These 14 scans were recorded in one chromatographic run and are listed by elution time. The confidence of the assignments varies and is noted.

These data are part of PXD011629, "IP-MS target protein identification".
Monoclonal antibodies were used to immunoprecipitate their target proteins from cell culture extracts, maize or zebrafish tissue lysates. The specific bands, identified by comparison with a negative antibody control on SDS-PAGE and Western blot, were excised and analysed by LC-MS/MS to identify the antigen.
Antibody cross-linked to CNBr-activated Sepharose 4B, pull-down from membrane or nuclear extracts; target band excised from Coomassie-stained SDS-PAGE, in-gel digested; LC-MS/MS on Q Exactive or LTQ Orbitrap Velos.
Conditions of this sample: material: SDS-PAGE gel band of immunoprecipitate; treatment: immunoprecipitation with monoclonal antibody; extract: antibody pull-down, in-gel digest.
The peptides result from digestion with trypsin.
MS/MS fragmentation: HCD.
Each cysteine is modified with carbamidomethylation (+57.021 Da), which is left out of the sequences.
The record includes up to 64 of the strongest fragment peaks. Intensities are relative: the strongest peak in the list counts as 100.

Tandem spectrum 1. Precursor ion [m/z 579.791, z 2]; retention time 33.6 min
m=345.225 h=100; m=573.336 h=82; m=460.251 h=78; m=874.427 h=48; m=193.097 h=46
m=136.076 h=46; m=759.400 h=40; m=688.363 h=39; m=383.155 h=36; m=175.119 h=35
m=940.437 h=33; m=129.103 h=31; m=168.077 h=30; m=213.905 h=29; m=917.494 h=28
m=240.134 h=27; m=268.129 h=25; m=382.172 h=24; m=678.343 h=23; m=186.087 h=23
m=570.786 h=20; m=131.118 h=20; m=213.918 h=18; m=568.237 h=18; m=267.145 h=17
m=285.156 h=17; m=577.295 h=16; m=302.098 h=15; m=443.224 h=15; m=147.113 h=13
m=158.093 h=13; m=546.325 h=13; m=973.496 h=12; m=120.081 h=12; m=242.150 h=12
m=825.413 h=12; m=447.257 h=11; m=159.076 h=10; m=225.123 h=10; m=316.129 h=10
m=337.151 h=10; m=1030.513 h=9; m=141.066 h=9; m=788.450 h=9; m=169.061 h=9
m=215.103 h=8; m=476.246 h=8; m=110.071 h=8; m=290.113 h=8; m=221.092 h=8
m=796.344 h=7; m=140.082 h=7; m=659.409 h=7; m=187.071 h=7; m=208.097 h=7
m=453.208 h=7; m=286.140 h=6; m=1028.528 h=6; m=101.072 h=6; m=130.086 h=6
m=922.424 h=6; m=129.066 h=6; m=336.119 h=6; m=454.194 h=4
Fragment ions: 101.072 = immonium Q, 158.093 = a2, 168.077 = b2-H2O, 169.061 = b2-NH3, 175.119 = y1, 186.087 = b2, 267.145 = b3-H2O, 268.129 = b3-NH3, 285.156 = b3, 286.140 = int. DGL, 302.098 = int. ADD, 382.172 = b4-H2O, 383.155 = b4-NH3, 570.786 = parent-H2O^2, 759.400 = y7, 874.427 = y8, 973.496 = y9
What it could be:
  GQVDGLADDIR (low)
  QGVDGLADDIR (very low)
Likely co-fragmented peptide: LQEEIVNSVK [z=2] - 147.113 = y1, 242.150 = b2, 447.257 = y4, 546.325 = y5, 659.409 = y6, 788.450 = y7, 917.494 = y8

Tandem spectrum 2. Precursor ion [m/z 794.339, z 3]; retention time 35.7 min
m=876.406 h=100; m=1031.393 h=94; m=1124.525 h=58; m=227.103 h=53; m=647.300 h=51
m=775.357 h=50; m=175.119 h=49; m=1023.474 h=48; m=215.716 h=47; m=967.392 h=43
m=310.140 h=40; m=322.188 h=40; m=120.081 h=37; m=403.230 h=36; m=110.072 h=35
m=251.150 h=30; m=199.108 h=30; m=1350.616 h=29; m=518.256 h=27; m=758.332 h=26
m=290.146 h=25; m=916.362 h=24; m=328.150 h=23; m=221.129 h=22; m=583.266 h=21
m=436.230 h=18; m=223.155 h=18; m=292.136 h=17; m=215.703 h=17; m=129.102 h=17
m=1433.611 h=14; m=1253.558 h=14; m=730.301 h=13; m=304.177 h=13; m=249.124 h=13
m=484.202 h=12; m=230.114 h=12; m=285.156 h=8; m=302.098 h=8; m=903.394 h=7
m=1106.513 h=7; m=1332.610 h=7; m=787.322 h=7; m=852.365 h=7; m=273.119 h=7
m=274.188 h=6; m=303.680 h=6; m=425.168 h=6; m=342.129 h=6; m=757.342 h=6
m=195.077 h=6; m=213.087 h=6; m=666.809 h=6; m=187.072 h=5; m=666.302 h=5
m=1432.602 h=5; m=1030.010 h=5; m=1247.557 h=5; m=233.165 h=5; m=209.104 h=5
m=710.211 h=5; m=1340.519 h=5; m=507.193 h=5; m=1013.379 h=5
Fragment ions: 110.072 = immonium H, 120.081 = immonium F, 175.119 = y1, 187.072 = int. GE, 199.108 = int. PE-CO, 213.087 = int. DP, 221.129 = int. TF-CO, 223.155 = a2, 227.103 = int. PE, 230.114 = int. TQ, 249.124 = int. TF, 251.150 = b2, 273.119 = y2-NH3, 290.146 = y2, 292.136 = b5^2, 302.098 = int. GED, 304.177 = b3-H2O, 310.140 = int. PET-H2O, 322.188 = b3, 328.150 = int. PET, 342.129 = int. EDP, 403.230 = y3, 436.230 = b4, 507.193 = b9-H2O^2, 518.256 = y4, 583.266 = b5, 647.300 = y5, 666.302 = b6-CH4SO, 666.809 = y11-H2O^2, 730.301 = b6, 757.342 = y6-H2O, 758.332 = y6-NH3, 775.357 = y6, 787.322 = b7, 852.365 = b8-CH4SO, 876.406 = y7, 916.362 = b8, 967.392 = b9-CH4SO, 1013.379 = b9-H2O, 1023.474 = y8, 1031.393 = b9, 1106.513 = y9-H2O, 1124.525 = y9, 1253.558 = y10, 1332.610 = y11-H2O, 1340.519 = b12-H2O, 1350.616 = y11
What it could be:
  HLANM(+15.99)M(+15.99)GEDPETFTQEDIDR (high)

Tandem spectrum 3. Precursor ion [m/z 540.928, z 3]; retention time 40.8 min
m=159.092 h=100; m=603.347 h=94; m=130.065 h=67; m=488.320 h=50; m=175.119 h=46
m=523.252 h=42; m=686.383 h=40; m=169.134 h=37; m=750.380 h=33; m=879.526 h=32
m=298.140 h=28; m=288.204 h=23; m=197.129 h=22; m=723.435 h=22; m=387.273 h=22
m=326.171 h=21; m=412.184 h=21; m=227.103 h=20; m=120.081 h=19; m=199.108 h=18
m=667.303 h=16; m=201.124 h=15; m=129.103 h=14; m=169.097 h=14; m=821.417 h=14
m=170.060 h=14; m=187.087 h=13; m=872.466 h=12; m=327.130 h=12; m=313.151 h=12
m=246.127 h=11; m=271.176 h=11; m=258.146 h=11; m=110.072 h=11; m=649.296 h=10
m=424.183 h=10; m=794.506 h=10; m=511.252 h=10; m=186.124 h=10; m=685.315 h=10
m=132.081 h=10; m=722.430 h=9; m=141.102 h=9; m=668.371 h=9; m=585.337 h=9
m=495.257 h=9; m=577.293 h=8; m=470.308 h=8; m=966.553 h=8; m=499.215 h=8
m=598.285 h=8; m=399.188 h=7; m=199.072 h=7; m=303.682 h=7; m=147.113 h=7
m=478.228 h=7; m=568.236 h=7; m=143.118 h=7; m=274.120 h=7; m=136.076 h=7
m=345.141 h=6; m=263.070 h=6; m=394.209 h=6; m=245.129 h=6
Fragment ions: 159.092 = immonium W, 169.134 = a2, 175.119 = y1, 197.129 = b2, 199.108 = int. PE-CO, 201.124 = int. TV, 227.103 = int. PE, 263.070 = int. M(+15.99)D, 271.176 = y2-NH3, 274.120 = int. SW, 288.204 = y2, 298.140 = int. PEA, 326.171 = b3, 387.273 = y3, 412.184 = int. PEAN, 470.308 = y4-H2O, 488.320 = y4, 499.215 = int. PEANS, 511.252 = b5, 585.337 = y5-H2O, 598.285 = b6, 603.347 = y5, 667.303 = b7-H2O, 685.315 = b7, 686.383 = y6-CH4SO, 750.380 = y6, 872.466 = y7-CH4SO
What it could be:
  VPEANSSWM(+15.99)DTVIR (high)

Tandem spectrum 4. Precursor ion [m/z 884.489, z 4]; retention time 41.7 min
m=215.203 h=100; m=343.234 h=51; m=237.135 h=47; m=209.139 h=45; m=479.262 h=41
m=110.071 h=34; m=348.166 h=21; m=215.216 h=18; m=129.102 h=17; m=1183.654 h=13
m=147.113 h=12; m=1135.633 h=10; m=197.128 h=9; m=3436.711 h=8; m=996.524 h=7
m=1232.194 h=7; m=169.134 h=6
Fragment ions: 110.071 = immonium H, 129.102 = y1-H2O, 147.113 = y1, 169.134 = int. PV-CO, 197.128 = int. PV, 209.139 = a2, 237.135 = b2, 343.234 = y3, 348.166 = b3-H2O, 479.262 = b4, 1183.654 = y22^2, 1232.194 = y23^2
What it could be:
  HVEIPKDVGPPPPVSKPSEPRPSPEPQISIPVK (low)

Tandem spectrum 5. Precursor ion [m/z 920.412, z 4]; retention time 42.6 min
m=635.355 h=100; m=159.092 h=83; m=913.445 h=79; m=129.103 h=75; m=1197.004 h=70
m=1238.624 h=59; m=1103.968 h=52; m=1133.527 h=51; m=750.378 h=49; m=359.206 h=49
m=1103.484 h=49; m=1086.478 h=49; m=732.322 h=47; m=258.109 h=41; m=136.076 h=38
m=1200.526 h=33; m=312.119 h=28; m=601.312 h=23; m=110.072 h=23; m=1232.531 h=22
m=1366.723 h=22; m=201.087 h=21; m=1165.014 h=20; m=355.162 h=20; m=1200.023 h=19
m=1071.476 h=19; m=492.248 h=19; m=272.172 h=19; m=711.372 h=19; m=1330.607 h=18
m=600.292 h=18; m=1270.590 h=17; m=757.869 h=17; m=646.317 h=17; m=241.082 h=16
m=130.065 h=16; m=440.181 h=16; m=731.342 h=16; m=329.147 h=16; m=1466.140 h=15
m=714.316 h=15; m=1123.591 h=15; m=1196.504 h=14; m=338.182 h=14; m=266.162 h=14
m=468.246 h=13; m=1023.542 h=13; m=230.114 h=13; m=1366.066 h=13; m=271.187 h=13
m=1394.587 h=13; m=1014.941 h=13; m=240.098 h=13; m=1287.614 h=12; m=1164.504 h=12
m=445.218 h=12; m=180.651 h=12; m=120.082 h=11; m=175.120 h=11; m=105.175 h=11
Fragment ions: 110.072 = immonium H, 136.076 = immonium Y, 159.092 = immonium W, 175.120 = y1, 201.087 = int. EA, 230.114 = a2, 240.098 = b2-H2O, 241.082 = b2-NH3, 258.109 = b2, 266.162 = int. HK, 272.172 = y2, 312.119 = b3-NH3, 329.147 = b3, 355.162 = int. PGAE, 359.206 = y3, 440.181 = b4-H2O, 468.246 = int. PGAEL, 492.248 = int. AEKY, 600.292 = b11-NH3^2, 635.355 = y5, 731.342 = b6-H2O, 732.322 = b6-NH3, 750.378 = y6, 913.445 = y7, 1014.941 = y16-NH3^2, 1086.478 = b10-NH3, 1103.484 = b10, 1133.527 = y9, 1164.504 = y18-CH4SO^2, 1165.014 = y18-CH4SO^2 M+1, 1196.504 = y18^2, 1200.023 = b20^2, 1200.526 = b20^2 M+1, 1270.590 = b12-NH3, 1287.614 = b12, 1330.607 = y11-CH4SO, 1394.587 = y11
What it could be:
  QEAEKYPGAELAWCQEEHKNM(+15.99)GYYDYISPR (fairly high)

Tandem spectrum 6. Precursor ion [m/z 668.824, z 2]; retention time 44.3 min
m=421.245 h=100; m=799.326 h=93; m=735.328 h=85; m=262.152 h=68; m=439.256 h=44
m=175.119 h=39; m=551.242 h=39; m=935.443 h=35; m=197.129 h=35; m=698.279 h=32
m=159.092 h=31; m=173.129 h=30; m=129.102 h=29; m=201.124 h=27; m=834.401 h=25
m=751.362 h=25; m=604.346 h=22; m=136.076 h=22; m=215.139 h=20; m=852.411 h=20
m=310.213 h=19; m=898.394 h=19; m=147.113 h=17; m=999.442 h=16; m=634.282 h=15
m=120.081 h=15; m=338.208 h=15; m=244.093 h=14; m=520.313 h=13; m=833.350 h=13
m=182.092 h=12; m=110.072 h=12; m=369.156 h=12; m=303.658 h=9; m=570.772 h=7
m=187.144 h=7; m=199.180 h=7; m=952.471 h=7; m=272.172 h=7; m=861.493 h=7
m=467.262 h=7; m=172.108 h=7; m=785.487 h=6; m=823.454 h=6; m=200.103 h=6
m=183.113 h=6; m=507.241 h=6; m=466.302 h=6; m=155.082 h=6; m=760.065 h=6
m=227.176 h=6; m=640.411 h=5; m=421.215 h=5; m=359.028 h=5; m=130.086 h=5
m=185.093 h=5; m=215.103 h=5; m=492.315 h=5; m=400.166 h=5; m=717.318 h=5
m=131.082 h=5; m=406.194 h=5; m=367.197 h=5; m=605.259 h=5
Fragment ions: 173.129 = int. TV-CO, 175.119 = y1, 183.113 = int. TV-H2O, 187.144 = int. IT-CO, 197.129 = a2, 199.180 = int. LI-CO, 201.124 = int. TV, 215.139 = int. IT, 227.176 = int. LI, 262.152 = y2, 310.213 = a3, 338.208 = b3, 400.166 = y7^2, 421.245 = b4-H2O, 439.256 = b4, 520.313 = b5-H2O, 551.242 = y5, 634.282 = y6-CH4SO, 698.279 = y6, 735.328 = y7-CH4SO, 799.326 = y7, 834.401 = y8-CH4SO, 898.394 = y8, 935.443 = y9-CH4SO, 999.442 = y9
What it could be:
  (-17.03)-QLITVTM(+15.99)SSDSR (high)

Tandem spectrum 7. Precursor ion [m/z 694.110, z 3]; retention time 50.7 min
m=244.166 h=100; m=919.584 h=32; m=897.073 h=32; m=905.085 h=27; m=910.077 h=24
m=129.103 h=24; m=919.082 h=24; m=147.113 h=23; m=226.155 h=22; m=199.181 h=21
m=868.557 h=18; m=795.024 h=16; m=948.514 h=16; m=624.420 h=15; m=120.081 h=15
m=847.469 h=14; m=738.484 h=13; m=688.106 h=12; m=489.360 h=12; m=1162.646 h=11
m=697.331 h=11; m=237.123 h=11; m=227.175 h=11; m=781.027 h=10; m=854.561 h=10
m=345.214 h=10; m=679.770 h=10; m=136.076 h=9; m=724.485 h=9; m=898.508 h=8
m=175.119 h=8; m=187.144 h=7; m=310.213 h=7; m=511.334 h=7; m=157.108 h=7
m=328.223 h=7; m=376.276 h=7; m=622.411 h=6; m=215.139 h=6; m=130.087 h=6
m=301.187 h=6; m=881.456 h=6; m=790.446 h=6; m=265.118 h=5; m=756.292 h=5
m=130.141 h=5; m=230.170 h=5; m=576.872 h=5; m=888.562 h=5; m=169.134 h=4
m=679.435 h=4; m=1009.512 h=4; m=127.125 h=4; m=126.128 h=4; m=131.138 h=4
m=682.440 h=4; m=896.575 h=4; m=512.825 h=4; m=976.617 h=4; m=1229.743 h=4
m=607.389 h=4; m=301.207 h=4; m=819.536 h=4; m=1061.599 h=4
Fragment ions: 120.081 = immonium F, 129.103 = y1-H2O, 130.087 = y1-NH3, 147.113 = y1, 226.155 = y2-H2O, 244.166 = y2, 345.214 = y3, 511.334 = b4, 512.825 = b8^2, 576.872 = b9^2, 607.389 = b5-NH3, 624.420 = b5, 688.106 = parent-H2O^3, 738.484 = b12^2, 795.024 = b13^2, 910.077 = b15-H2O^2, 919.082 = b15^2, 919.584 = b15^2 M+1
What it could be:
  RQILLPFRKPLIIFTPK (high)
Likely co-fragmented peptide: IITLTGPTNAIFK [z=2] - 227.175 = b2, 328.223 = b3, 790.446 = y7, 847.469 = y8, 948.514 = y9, 1061.599 = y10, 1162.646 = y11

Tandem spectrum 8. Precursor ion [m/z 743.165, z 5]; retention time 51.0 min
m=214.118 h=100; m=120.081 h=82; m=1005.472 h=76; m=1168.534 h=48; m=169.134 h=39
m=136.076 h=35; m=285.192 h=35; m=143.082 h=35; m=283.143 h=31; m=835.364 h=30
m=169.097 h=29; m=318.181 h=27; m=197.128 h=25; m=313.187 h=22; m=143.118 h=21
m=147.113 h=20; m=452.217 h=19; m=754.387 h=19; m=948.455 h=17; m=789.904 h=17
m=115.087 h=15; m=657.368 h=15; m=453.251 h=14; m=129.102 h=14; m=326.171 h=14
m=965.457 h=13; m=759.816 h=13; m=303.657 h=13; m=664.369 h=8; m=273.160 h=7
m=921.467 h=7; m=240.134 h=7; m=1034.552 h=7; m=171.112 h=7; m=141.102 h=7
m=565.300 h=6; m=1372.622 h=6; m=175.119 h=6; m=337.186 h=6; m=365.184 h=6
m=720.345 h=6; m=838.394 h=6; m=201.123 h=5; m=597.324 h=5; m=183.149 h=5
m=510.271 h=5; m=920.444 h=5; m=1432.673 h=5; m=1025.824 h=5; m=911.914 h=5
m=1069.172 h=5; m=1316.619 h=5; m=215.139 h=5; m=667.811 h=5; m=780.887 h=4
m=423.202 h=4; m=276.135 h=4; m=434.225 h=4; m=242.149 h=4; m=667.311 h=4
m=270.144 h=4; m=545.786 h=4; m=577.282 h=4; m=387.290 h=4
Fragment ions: 115.087 = a2, 120.081 = immonium F, 129.102 = y1-H2O, 143.082 = b2, 147.113 = y1, 214.118 = b3, 242.149 = int. AAV, 285.192 = a4, 313.187 = b4, 326.171 = int. PVE, 365.184 = y3, 452.217 = y4, 565.300 = y5, 664.369 = y6, 754.387 = y13^2, 789.904 = y14^2, 920.444 = y16^2, 921.467 = y8, 1034.552 = y9
What it could be:
  AAAVPVEFQEHHLSEVQNM(+15.99)ASEEKLEQVLSSMK (fairly high)

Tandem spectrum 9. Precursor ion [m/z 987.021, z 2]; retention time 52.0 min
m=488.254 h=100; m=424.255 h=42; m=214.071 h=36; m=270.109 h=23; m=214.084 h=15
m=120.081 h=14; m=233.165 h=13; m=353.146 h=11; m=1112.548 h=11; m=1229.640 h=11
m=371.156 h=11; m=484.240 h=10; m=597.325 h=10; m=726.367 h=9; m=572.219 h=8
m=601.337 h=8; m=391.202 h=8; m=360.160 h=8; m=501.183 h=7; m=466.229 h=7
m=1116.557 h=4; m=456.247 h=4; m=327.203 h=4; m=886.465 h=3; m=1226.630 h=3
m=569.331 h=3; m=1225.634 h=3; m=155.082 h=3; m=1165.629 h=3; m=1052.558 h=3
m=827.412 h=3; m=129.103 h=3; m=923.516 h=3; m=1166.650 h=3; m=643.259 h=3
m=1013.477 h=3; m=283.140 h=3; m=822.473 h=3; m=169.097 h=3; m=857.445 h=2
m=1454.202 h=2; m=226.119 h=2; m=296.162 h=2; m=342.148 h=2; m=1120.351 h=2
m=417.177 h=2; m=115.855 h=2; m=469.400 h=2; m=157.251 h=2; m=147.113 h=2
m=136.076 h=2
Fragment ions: 120.081 = immonium F, 129.103 = y1-H2O, 147.113 = y1, 233.165 = a2, 270.109 = int. PGD, 327.203 = y3-CH4SO, 342.148 = int. PPM(+15.99), 371.156 = int. PGDT, 391.202 = y3, 417.177 = int. FPGD, 424.255 = y4-CH4SO, 484.240 = int. PGDTI, 488.254 = y4, 597.325 = int. PGDTIL, 601.337 = y5, 822.473 = y8-CH4SO, 886.465 = y8, 923.516 = y9-CH4SO, 1052.558 = y10-CH4SO, 1116.557 = y10, 1229.640 = y11
What it could be:
  IFPGDTILETGEVIPPM(+15.99)K (fairly high)

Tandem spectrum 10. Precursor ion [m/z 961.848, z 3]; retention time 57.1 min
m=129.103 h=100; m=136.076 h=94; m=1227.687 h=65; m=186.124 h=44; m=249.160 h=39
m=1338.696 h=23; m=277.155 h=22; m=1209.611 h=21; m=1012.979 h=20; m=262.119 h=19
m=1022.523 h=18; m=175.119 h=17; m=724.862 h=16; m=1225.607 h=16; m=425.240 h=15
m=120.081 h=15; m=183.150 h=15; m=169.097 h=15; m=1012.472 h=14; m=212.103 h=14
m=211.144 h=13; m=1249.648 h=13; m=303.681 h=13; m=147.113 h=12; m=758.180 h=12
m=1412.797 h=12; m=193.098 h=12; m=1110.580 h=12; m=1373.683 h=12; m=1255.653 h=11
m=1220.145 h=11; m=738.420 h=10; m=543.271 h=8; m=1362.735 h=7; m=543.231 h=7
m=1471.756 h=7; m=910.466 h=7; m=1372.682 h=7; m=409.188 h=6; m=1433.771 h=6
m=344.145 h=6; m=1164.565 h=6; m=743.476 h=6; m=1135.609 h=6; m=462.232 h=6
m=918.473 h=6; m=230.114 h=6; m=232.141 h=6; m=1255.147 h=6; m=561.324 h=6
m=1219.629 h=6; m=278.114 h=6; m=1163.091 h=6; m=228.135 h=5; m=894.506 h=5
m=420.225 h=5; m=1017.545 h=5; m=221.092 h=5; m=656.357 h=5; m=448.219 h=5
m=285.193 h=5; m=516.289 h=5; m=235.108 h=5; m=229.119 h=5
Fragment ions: 129.103 = y1-H2O, 136.076 = immonium Y, 147.113 = y1, 285.193 = int. VGK, 344.145 = int. LDD, 425.240 = int. PLVD, 561.324 = y5, 910.466 = b7, 918.473 = y8, 1017.545 = y9, 1209.611 = b10, 1227.687 = y11, 1372.682 = b11, 1412.797 = y13, 1471.756 = b12
What it could be:
  KLYYNLDDIAYVGKPLVDIETEALK (fairly high)

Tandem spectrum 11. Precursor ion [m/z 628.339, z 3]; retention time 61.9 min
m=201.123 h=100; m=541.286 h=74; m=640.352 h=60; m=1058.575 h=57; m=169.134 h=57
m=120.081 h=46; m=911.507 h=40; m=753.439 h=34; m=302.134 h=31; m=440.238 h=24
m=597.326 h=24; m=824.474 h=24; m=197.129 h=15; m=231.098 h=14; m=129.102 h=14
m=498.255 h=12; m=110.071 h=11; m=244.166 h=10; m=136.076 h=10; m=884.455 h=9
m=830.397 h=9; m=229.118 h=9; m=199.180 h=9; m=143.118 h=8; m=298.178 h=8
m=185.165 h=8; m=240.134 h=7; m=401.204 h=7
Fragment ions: 110.071 = immonium H, 120.081 = immonium F, 169.134 = int. PV-CO, 197.129 = int. PV, 201.123 = a2, 229.118 = b2, 231.098 = int. TE, 298.178 = a3, 302.134 = int. TEA, 401.204 = int. VTEA, 440.238 = y4, 498.255 = int. PVTEA, 541.286 = y5, 597.326 = int. PVTEAV, 640.352 = y6, 753.439 = y7, 824.474 = y8, 911.507 = y9, 1058.575 = y10
What it could be:
  DLPVTEAVFSALVTGHAR (fairly high)

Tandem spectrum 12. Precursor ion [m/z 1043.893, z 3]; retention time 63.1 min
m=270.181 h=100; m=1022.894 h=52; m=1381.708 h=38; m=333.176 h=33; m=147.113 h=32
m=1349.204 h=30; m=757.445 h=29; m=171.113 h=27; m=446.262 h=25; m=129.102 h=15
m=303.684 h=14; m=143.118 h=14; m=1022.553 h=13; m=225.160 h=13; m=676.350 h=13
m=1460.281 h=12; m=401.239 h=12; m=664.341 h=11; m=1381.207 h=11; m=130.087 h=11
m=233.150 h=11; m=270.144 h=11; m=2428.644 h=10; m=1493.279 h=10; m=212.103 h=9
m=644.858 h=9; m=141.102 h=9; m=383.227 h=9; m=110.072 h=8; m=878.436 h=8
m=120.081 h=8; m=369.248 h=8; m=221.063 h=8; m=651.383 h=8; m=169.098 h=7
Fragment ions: 120.081 = immonium F, 129.102 = y1-H2O, 130.087 = y1-NH3, 143.118 = a2, 147.113 = y1, 171.113 = b2, 270.181 = b3, 333.176 = y3, 369.248 = b4, 446.262 = y4, 644.858 = y11^2, 676.350 = y6, 1022.553 = parent-CH4SO^3, 1349.204 = y24-CH4SO^2, 1381.207 = y24^2
What it could be:
  GLVVPVIRNVEAM(+15.99)NFADIERTITELGEK (fairly high)

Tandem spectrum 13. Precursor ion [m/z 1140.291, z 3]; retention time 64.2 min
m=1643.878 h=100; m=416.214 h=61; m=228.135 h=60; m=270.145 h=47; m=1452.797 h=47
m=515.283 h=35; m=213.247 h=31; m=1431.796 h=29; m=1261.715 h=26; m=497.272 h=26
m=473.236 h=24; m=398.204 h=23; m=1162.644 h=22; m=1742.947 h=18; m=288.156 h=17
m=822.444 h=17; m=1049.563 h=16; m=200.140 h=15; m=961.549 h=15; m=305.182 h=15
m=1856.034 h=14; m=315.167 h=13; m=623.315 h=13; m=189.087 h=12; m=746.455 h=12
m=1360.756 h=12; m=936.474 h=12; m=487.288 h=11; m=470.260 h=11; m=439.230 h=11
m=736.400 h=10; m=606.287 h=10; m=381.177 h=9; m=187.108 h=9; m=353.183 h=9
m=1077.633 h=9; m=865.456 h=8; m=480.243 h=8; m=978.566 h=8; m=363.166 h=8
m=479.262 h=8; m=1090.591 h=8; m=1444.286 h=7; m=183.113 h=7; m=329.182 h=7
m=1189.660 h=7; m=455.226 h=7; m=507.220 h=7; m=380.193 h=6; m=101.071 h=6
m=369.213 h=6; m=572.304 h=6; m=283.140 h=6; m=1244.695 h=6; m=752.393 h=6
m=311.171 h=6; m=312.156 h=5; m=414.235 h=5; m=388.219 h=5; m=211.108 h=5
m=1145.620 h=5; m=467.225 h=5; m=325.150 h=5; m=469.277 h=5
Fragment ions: 101.071 = immonium Q, 187.108 = int. SV, 189.087 = b2, 200.140 = int. VQ-CO, 228.135 = int. VQ, 270.145 = b3-H2O, 283.140 = int. PAN, 288.156 = b3, 312.156 = int. VPD, 315.167 = int. SVQ, 353.183 = int. PSPA, 369.213 = int. GTPL, 388.219 = a4, 398.204 = b4-H2O, 414.235 = int. SVQV, 416.214 = b4, 439.230 = int. PANGV, 455.226 = int. PDGGK, 467.225 = int. PSPAN, 487.288 = a5, 497.272 = b5-H2O, 515.283 = b5, 746.455 = y6, 822.444 = y16^2, 961.549 = y9, 1090.591 = y10, 1189.660 = y11, 1360.756 = y27^2, 1431.796 = y14, 1444.286 = y29-NH3^2, 1452.797 = y29^2, 1643.878 = y16, 1742.947 = y17, 1856.034 = y18
What it could be:
  TSVQVPSPANGVIEALLVPDGGKVEGGTPLFTLR (fairly high)

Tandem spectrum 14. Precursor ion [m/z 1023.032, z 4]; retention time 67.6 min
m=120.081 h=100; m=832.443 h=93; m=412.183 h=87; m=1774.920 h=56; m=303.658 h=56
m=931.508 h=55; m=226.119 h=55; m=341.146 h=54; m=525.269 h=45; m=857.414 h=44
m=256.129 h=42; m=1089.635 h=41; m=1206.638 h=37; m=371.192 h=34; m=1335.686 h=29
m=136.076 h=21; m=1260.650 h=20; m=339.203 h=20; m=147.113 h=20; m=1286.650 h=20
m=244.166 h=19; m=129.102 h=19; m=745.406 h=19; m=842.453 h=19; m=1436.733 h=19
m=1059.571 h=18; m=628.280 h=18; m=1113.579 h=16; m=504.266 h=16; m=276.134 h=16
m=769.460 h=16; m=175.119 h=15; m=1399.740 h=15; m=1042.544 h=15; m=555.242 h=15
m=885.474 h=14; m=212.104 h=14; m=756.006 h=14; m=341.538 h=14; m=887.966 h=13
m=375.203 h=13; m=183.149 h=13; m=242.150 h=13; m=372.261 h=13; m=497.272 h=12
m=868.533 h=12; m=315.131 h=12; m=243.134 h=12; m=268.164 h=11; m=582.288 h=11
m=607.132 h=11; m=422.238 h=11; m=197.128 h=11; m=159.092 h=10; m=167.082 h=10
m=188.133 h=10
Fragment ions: 120.081 = immonium F, 129.102 = y1-H2O, 147.113 = y1, 242.150 = int. ALG, 256.129 = b3-H2O, 276.134 = int. GAF, 315.131 = int. NEA, 339.203 = int. PQL, 341.146 = int. PNE, 371.192 = int. EAIG, 375.203 = int. FQV, 412.183 = int. PNEA, 504.266 = y4, 525.269 = int. PNEAI, 582.288 = int. PNEAIG, 745.406 = y6, 832.443 = y7, 887.966 = y15^2, 931.508 = y8, 1042.544 = b11, 1059.571 = y9, 1113.579 = b12, 1206.638 = y10, 1260.650 = b13, 1335.686 = y11, 1436.733 = y12, 1774.920 = y15
What it could be:
  SSVSTEPLALGAFVVPNEAIGFQPQLTEFQVSLQDLEK (fairly high)